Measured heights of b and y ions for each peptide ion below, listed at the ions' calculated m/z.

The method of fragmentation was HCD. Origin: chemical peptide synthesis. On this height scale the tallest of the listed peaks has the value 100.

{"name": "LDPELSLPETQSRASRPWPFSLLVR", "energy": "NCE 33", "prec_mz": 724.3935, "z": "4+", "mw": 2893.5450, "peak_list": [[175.119,16,"y1"],[229.118,9,"b2"],[455.214,5,"b4"],[557.824,2,"y9^2"],[568.298,3,"b5"],[634.355,12,"y16^3"],[709.720,73,"y18^3"],[747.415,23,"y19^3"],[768.414,2,"b7"],[776.425,92,"y20^3"],[814.120,100,"y21^3"],[831.509,8,"y7"],[857.134,51,"y22^3"],[889.485,40,"y23^3"],[939.489,2,"b17^2"],[1064.077,6,"y18^2"],[1114.641,7,"y9"]]}

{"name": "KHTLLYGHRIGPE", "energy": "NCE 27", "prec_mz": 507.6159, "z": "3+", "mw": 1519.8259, "peak_list": [[148.060,2,"y1"],[245.113,10,"y2"],[266.161,8,"b2"],[302.135,7,"y3"],[354.693,15,"y6^2"],[367.209,1,"b3"],[378.724,2,"b6^2"],[383.204,10,"y7^2"],[407.235,1,"b7^2"],[415.219,4,"y4"],[464.735,15,"y8^2"],[475.764,3,"b8^2"],[480.293,3,"b4"],[521.277,9,"y9^2"],[553.815,6,"b9^2"],[571.320,12,"y5"],[577.819,6,"y10^2"],[593.377,6,"b5"],[610.357,3,"b10^2"],[628.343,49,"y11^2"],[638.867,10,"b11^2"],[696.873,100,"y12^2"],[708.379,9,"y6"],[756.440,2,"b6"],[765.400,23,"y7"],[813.462,2,"b7"],[928.464,11,"y8"],[1041.548,4,"y9"],[1154.632,4,"y10"],[1255.679,1,"y11"]]}

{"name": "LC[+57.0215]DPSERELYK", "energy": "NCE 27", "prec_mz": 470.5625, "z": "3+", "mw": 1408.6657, "peak_list": [[147.113,7,"y1"],[274.122,9,"b2"],[310.176,4,"y2"],[389.149,7,"b3"],[423.260,1,"y3"],[462.743,2,"y7^2"],[494.214,2,"b8^2"],[511.269,100,"y8^2"],[568.783,43,"y9^2"],[648.798,83,"y10^2"],[924.479,2,"y7"],[987.420,3,"b8"],[1021.531,6,"y8"],[1100.504,1,"b9"]]}

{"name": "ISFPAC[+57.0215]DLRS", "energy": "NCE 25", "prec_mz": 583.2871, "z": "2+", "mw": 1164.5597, "peak_list": [[201.123,12,"b2"],[262.151,1,"y2"],[348.192,3,"b3"],[375.235,7,"y3"],[409.695,74,"y7^2"],[483.229,83,"y8^2"],[490.262,2,"y4"],[526.745,2,"y9^2"],[530.766,1,"b9^2"],[650.293,5,"y5"],[721.330,9,"y6"],[818.383,100,"y7"],[965.451,15,"y8"],[1052.483,14,"y9"]]}

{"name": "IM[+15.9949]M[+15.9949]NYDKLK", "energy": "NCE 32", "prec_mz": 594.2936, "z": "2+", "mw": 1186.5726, "peak_list": [[147.113,49,"y1"],[260.197,30,"y2"],[261.127,43,"b2"],[388.292,37,"y3"],[408.162,5,"b3"],[464.234,19,"y7^2"],[503.319,17,"y4"],[522.205,5,"b4"],[537.752,100,"y8^2"],[666.382,18,"y5"],[685.268,5,"b5"],[780.425,45,"y6"],[927.460,84,"y7"],[1041.474,9,"b8"],[1074.496,15,"y8"]]}

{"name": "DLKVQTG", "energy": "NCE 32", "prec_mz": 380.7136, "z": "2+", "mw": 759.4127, "peak_list": [[177.087,93,"y2"],[229.118,32,"b2"],[305.146,24,"y3"],[357.213,28,"b3"],[456.282,80,"b4"],[532.309,100,"y5"],[584.340,36,"b5"]]}

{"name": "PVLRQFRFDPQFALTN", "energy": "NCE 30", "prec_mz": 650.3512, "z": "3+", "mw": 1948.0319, "peak_list": [[133.061,68,"y1"],[197.128,4,"b2"],[234.108,49,"y2"],[347.193,4,"y3"],[449.275,2,"b7^2"],[580.322,93,"b9^2"],[628.849,2,"b10^2"],[678.341,4,"y11^2"],[692.878,47,"b11^2"],[766.412,36,"b12^2"],[801.931,100,"b13^2"],[858.473,84,"b14^2"],[908.996,27,"b15^2"],[1159.637,7,"b9"]]}

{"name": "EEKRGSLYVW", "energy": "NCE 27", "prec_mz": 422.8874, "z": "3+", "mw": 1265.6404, "peak_list": [[205.097,100,"y1"],[259.092,4,"b2"],[304.166,7,"y2"],[400.717,7,"b7^2"],[482.248,22,"b8^2"],[531.783,20,"b9^2"],[543.289,4,"b4"],[600.310,2,"b5"],[687.342,4,"b6"],[800.426,16,"b7"],[963.489,39,"b8"]]}

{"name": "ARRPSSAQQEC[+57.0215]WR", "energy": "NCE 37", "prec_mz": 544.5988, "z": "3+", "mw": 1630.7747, "peak_list": [[175.119,86,"y1"],[192.627,27,"b3^2"],[284.669,9,"b5^2"],[328.185,12,"b6^2"],[361.198,27,"y2"],[363.704,31,"b7^2"],[384.247,10,"b3"],[427.733,33,"b8^2"],[491.762,38,"b9^2"],[521.229,88,"y3"],[556.284,92,"b10^2"],[636.299,55,"b11^2"],[650.271,100,"y4"],[702.826,23,"y11^2"],[726.401,9,"b7"],[729.339,10,"b12^2"],[778.330,94,"y5"],[854.459,9,"b8"],[906.389,33,"y6"],[977.426,19,"y7"],[1064.458,9,"y8"],[1248.543,11,"y10"]]}

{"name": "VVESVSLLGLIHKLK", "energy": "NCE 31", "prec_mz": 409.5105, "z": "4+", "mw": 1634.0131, "peak_list": [[147.113,20,"y1"],[199.144,49,"b2"],[260.197,14,"y2"],[263.179,6,"y4^2"],[307.880,4,"y8^3"],[319.721,16,"y5^2"],[328.187,19,"b3"],[376.263,11,"y6^2"],[388.292,19,"y3"],[404.774,93,"y7^2"],[415.219,27,"b4"],[461.316,100,"y8^2"],[514.287,4,"b5"],[517.858,19,"y9^2"],[525.351,57,"y4"],[561.374,23,"y10^2"],[601.319,4,"b6"],[638.435,37,"y5"],[654.424,2,"y12^2"],[751.519,9,"y6"],[808.540,50,"y7"],[921.624,18,"y8"],[1121.740,1,"y10"]]}

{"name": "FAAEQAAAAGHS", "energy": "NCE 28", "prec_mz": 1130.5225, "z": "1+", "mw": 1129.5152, "peak_list": [[219.113,5,"b2"],[243.109,31,"y2"],[290.150,11,"b3"],[300.130,33,"y3"],[371.167,59,"y4"],[419.193,11,"b4"],[442.204,100,"y5"],[513.242,78,"y6"],[547.251,19,"b5"],[584.279,54,"y7"],[618.288,39,"b6"],[689.325,59,"b7"],[712.337,28,"y8"],[760.362,70,"b8"],[831.400,49,"b9"],[841.380,12,"y9"],[888.421,32,"b10"],[912.417,21,"y10"],[983.454,3,"y11"],[1025.480,92,"b11"]]}